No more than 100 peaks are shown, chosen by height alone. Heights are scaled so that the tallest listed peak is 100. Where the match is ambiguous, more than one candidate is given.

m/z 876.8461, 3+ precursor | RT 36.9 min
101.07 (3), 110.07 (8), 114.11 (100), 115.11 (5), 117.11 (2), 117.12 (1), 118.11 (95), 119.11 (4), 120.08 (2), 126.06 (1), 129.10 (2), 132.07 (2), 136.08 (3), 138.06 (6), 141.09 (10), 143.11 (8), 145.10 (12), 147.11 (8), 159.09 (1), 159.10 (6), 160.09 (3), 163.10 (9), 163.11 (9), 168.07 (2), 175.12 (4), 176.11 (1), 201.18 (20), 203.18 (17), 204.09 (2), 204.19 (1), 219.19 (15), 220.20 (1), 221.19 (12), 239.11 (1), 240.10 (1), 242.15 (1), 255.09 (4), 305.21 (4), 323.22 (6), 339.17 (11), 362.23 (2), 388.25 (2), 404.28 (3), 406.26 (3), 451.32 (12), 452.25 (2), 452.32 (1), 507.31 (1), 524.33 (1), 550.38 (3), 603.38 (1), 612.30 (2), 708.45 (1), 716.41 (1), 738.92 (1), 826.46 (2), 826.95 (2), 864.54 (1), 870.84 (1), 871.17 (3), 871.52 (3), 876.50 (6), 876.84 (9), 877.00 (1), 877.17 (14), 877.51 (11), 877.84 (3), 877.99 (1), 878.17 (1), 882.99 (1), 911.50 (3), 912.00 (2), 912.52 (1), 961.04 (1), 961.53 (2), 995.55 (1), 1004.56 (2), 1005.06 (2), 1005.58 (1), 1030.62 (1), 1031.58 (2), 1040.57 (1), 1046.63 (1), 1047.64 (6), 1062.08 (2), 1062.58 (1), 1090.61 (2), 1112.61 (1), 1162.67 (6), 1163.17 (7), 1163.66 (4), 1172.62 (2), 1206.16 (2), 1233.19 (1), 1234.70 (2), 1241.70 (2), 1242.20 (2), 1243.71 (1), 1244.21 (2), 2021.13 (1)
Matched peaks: 451.32 = y1 +K[+304.2054], 550.38 = y2 +V, 708.45 = y4 +SA, 864.54 = y6 +GV, 1005.06 = y17^2+, 406.26 = b1 +[+304.2054]-T, 507.31 = b2 +T, 1047.64 = b7, 524.33 = b7^2+, 716.41 = b11^2+, 826.46 = b13^2+ +YG, 882.99 = b14^2+ +I, 911.50 = b15^2+ +G, 961.04 = b16^2+ +V, 1004.56 = b17^2+ +S, 1030.62 = b7-17, 995.55 = b17-18^2+, 870.84 = prec-18^3+, 871.17 = prec-17^3+, 876.84 = prec^3+, 136.08 = Y immonium, 305.21 = cleaved tag, 114.11 = tag reporter, 115.11 = tag reporter, 117.11 = tag reporter, 117.12 = tag reporter, 118.11 = tag reporter, 119.11 = tag reporter, 452.32 = y1 iso1, 826.95 = b13^2+ iso1, 877.17 = prec^3+ iso1, 877.51 = prec^3+ iso2, 877.84 = prec^3+ iso3, 912.00 = b15^2+ iso1, 961.53 = b16^2+ iso1
Likeliest peptide: [+304.2054]-TTLTGLRPGTEYGIGVSAVK[+304.2054]
Assignment confidence: 99%
Calculated mass: 2627.5108 Da | Backbone bonds with an ion: 12 of 19 | Residues whose order the peaks leave open: T4-R7, P8-E11, Y12-G13

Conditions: Plasma/serum diluted in PBS, differential centrifugation, ultracentrifugation at 160,000 x g with 0.22 µm filtration to isolate sEVs; trypsin digestion, iTRAQ 8-plex labelling, two-dimensional LC, Q Exactive Orbitrap DDA top 20. Cleaved with trypsin. MS/MS acquired on Q Exactive.